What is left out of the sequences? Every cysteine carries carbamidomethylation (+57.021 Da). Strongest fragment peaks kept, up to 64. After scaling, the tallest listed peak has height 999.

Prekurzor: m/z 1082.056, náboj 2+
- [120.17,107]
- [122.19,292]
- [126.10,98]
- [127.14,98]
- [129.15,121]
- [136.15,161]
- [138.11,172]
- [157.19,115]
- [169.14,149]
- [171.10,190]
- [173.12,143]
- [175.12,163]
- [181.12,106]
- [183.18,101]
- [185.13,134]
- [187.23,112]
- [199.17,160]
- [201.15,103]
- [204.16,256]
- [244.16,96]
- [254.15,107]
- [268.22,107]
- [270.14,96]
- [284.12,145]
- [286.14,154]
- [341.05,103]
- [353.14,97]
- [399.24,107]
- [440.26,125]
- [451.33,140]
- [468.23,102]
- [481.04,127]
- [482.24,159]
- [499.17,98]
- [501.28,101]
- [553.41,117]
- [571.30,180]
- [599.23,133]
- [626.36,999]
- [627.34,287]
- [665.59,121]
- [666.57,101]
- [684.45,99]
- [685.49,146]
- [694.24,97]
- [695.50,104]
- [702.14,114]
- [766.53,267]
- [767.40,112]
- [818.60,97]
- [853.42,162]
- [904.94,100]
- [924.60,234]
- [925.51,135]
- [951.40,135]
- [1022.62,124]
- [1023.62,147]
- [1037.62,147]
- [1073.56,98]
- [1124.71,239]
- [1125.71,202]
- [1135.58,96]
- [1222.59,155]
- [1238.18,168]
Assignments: none made
Interpretation: not identified
Measured neutral mass: 2162.097 Da

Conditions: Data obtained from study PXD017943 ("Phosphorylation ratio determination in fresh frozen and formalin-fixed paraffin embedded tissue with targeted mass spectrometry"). Sample organism: Homo sapiens. Experimental condition: material: formalin-fixed paraffin-embedded brain tissue; clinical group: normal brain. The experiment used Orbitrap Fusion Lumos as its mass spectrometer. MS2 resolution: low (0.5 m/z tolerance).